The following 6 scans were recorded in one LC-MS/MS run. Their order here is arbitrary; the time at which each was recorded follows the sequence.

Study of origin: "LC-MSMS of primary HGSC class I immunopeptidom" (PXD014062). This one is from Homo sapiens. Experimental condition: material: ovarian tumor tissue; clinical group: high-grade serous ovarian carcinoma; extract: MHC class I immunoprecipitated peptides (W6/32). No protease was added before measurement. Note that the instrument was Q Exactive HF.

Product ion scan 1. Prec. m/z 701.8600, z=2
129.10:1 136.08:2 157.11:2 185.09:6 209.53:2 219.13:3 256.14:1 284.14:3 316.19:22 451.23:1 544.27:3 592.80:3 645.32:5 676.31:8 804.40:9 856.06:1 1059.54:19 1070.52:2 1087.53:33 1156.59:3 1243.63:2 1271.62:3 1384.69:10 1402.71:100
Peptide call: RPYGSDKPWPSL
Probability correct: 99%
Peak identities:
129.10 1 none
136.08 2 imm Y
157.11 2 none
185.09 6 none
209.53 2 none
219.13 3 y2
256.14 1 none
284.14 3 none
316.19 22 y3
451.23 1 b8++
544.27 3 b9++
592.80 3 b10++
645.32 5 none
676.31 8 b6
804.40 9 b7
856.06 1 none
1059.54 19 a9
1070.52 2 b9-NH3
1087.53 33 b9
1156.59 3 none
1243.63 2 a11
1271.62 3 b11
1384.69 10 none
1402.71 100 p
tR = 72.3 min

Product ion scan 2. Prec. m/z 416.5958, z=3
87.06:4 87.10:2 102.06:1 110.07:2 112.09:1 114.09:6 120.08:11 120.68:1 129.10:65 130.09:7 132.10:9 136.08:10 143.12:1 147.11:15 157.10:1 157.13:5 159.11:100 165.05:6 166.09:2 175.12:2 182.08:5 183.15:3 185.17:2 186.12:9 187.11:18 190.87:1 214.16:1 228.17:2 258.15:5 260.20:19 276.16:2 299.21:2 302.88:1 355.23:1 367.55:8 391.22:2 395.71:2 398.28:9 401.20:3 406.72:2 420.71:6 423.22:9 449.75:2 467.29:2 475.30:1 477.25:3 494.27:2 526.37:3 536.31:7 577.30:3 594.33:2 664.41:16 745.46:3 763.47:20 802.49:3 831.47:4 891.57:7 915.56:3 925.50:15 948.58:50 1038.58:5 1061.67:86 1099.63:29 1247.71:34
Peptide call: SVLGKVKIFEK
Probability correct: 99%
Peak identities:
87.06 4 none
87.10 2 none
102.06 1 imm E
110.07 2 none
112.09 1 none
114.09 6 none
120.08 11 imm F
120.68 1 none
129.10 65 y1-H2O
130.09 7 y1-NH3
132.10 9 none
136.08 10 none
143.12 1 none
147.11 15 y1
157.10 1 none
157.13 5 none
159.11 100 a2
165.05 6 none
166.09 2 none
175.12 2 none
182.08 5 none
183.15 3 none
185.17 2 none
186.12 9 GK internal
187.11 18 b2
190.87 1 none
214.16 1 none
228.17 2 KV internal
258.15 5 y2-H2O
260.20 19 none
276.16 2 y2
299.21 2 LGK internal
302.88 1 none
355.23 1 none
367.55 8 none
391.22 2 none
395.71 2 none
398.28 9 VLGK internal
401.20 3 none
406.72 2 none
420.71 6 none
423.22 9 y3
449.75 2 none
467.29 2 none
475.30 1 none
477.25 3 none
494.27 2 none
526.37 3 none
536.31 7 y4
577.30 3 none
594.33 2 none
664.41 16 y5
745.46 3 y6-H2O
763.47 20 y6
802.49 3 none
831.47 4 none
891.57 7 y7
915.56 3 none
925.50 15 none
948.58 50 y8
1038.58 5 none
1061.67 86 y9
1099.63 29 none
1247.71 34 none
tR = 63.6 min

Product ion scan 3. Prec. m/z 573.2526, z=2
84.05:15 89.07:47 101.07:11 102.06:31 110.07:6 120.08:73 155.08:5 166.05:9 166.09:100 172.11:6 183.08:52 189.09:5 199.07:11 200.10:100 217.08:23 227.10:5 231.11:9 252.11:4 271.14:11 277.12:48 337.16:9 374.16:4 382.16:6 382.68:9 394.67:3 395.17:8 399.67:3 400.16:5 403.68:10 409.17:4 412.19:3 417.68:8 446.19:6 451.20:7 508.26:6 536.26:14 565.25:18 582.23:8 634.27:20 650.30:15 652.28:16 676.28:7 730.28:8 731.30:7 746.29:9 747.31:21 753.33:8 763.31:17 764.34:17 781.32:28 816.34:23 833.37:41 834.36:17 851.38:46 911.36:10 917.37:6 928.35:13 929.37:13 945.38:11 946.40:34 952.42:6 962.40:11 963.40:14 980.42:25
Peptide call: AQAQHNNSEF
Probability correct: 99%
Peak identities:
84.05 15 imm E-H2O
89.07 47 none
101.07 11 imm Q
102.06 31 imm E
110.07 6 imm H
120.08 73 imm F
155.08 5 none
166.05 9 none
166.09 100 y1
172.11 6 a2
183.08 52 b2-NH3
189.09 5 SE-CO internal
199.07 11 SE-H2O internal
200.10 100 b2
217.08 23 SE internal
227.10 5 none
231.11 9 none
252.11 4 HN internal
271.14 11 b3
277.12 48 y2-H2O
337.16 9 AQH internal
374.16 4 y6++
382.16 6 y3
382.68 9 b7++
394.67 3 none
395.17 8 none
399.67 3 none
400.16 5 none
403.68 10 none
409.17 4 none
412.19 3 none
417.68 8 b8-NH3++
446.19 6 none
451.20 7 AQHN internal
508.26 6 a5
536.26 14 b5
565.25 18 none
582.23 8 none
634.27 20 none
650.30 15 b6
652.28 16 none
676.28 7 none
730.28 8 y6-NH3
731.30 7 none
746.29 9 none
747.31 21 y6
753.33 8 none
763.31 17 none
764.34 17 b7
781.32 28 none
816.34 23 none
833.37 41 b8-H2O
834.36 17 b8-NH3
851.38 46 b8
911.36 10 none
917.37 6 none
928.35 13 none
929.37 13 y8-NH3
945.38 11 none
946.40 34 y8
952.42 6 a9
962.40 11 b9-H2O
963.40 14 b9-NH3
980.42 25 b9
tR = 24.3 min

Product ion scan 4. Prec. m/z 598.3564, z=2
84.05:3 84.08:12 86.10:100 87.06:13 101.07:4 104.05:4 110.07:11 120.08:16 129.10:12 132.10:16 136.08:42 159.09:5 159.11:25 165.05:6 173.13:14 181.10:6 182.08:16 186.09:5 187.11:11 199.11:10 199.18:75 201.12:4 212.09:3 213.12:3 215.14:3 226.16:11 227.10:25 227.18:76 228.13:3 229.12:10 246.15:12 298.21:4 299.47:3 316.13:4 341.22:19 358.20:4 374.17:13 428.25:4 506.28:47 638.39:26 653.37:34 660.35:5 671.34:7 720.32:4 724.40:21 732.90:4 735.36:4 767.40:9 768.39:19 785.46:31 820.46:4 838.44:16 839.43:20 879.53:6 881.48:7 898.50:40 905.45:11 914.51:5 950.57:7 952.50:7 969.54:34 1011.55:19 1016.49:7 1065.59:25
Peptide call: LLAPKLNEANL
Probability correct: 99%
Peak identities:
84.05 3 imm E-H2O
84.08 12 imm K-NH3
86.10 100 imm L/I
87.06 13 imm N
101.07 4 none
104.05 4 none
110.07 11 none
120.08 16 none
129.10 12 none
132.10 16 y1
136.08 42 none
159.09 5 none
159.11 25 none
165.05 6 none
173.13 14 none
181.10 6 none
182.08 16 none
186.09 5 AN internal
187.11 11 none
199.11 10 none
199.18 75 a2
201.12 4 none
212.09 3 none
213.12 3 none
215.14 3 none
226.16 11 PK internal
227.10 25 none
227.18 76 b2
228.13 3 y2-H2O
229.12 10 y2-NH3
246.15 12 y2
298.21 4 b3
299.47 3 none
316.13 4 none
341.22 19 none
358.20 4 none
374.17 13 none
428.25 4 none
506.28 47 none
638.39 26 none
653.37 34 PKLNEA internal
660.35 5 none
671.34 7 none
720.32 4 none
724.40 21 none
732.90 4 none
735.36 4 none
767.40 9 none
768.39 19 none
785.46 31 none
820.46 4 none
838.44 16 none
839.43 20 none
879.53 6 b8
881.48 7 y8-NH3
898.50 40 y8
905.45 11 none
914.51 5 none
950.57 7 b9
952.50 7 y9-NH3
969.54 34 y9
1011.55 19 none
1016.49 7 none
1065.59 25 y10-NH3
Apparently also in the isolation window: SVPEFPLSPPK (2+, m/z 599.33): b2 187.11, y3 341.22, y4 428.25, y6 638.39, y7 785.46, y9 1011.55
tR = 73.7 min

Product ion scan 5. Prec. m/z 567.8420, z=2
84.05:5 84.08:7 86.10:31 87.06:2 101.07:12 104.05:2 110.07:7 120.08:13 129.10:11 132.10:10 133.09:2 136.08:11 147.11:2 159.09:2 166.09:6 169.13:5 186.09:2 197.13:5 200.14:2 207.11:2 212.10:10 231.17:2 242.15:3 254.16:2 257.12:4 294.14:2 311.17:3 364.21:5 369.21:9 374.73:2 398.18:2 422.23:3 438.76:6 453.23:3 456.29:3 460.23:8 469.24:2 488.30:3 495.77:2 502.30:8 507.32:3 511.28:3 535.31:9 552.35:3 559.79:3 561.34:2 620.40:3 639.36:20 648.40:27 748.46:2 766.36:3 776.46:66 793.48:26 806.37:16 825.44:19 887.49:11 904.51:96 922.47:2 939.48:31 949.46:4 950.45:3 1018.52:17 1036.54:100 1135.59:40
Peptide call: RQHILQQVL
Probability correct: 99%
Peak identities:
84.05 5 imm Q-NH3
84.08 7 none
86.10 31 imm L/I
87.06 2 none
101.07 12 imm Q
104.05 2 none
110.07 7 imm H
120.08 13 none
129.10 11 none
132.10 10 y1
133.09 2 none
136.08 11 none
147.11 2 none
159.09 2 none
166.09 6 none
169.13 5 none
186.09 2 none
197.13 5 none
200.14 2 none
207.11 2 none
212.10 10 none
231.17 2 y2
242.15 3 none
254.16 2 none
257.12 4 none
294.14 2 none
311.17 3 none
364.21 5 none
369.21 9 none
374.73 2 none
398.18 2 none
422.23 3 b3
438.76 6 none
453.23 3 none
456.29 3 none
460.23 8 none
469.24 2 none
488.30 3 none
495.77 2 none
502.30 8 b8++
507.32 3 a4
511.28 3 none
535.31 9 b4
552.35 3 none
559.79 3 none
561.34 2 none
620.40 3 a5
639.36 20 none
648.40 27 b5
748.46 2 a6
766.36 3 none
776.46 66 b6
793.48 26 none
806.37 16 none
825.44 19 none
887.49 11 b7-NH3
904.51 96 b7
922.47 2 none
939.48 31 none
949.46 4 none
950.45 3 none
1018.52 17 none
1036.54 100 none
1135.59 40 none
tR = 60.3 min

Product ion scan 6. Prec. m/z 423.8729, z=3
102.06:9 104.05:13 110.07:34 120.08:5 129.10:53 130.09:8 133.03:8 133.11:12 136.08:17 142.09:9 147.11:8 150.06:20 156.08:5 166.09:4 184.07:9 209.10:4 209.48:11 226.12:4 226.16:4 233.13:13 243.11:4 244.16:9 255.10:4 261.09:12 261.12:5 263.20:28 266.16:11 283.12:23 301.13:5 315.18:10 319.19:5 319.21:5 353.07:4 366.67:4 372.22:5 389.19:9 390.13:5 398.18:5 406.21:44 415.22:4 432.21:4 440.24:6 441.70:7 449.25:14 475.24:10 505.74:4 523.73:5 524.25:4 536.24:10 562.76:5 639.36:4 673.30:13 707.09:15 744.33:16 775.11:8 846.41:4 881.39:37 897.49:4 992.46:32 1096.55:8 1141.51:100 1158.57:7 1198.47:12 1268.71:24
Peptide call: KPYHAHKEEM
Probability correct: 99%
Peak identities:
102.06 9 imm E
104.05 13 imm M
110.07 34 imm H
120.08 5 none
129.10 53 none
130.09 8 none
133.03 8 none
133.11 12 none
136.08 17 imm Y
142.09 9 none
147.11 8 none
150.06 20 y1
156.08 5 none
166.09 4 none
184.07 9 none
209.10 4 none
209.48 11 none
226.12 4 none
226.16 4 b2
233.13 13 none
243.11 4 none
244.16 9 none
255.10 4 none
261.09 12 y2-H2O
261.12 5 none
263.20 28 none
266.16 11 none
283.12 23 none
301.13 5 none
315.18 10 none
319.19 5 none
319.21 5 none
353.07 4 none
366.67 4 none
372.22 5 none
389.19 9 none
390.13 5 y3-H2O
398.18 5 PYH internal
406.21 44 none
415.22 4 none
432.21 4 none
440.24 6 none
441.70 7 none
449.25 14 none
475.24 10 none
505.74 4 none
523.73 5 none
524.25 4 none
536.24 10 y4
562.76 5 none
639.36 4 none
673.30 13 y5
707.09 15 none
744.33 16 y6
775.11 8 none
846.41 4 none
881.39 37 y7
897.49 4 none
992.46 32 none
1096.55 8 none
1141.51 100 y9
1158.57 7 none
1198.47 12 none
1268.71 24 none
tR = 11.0 min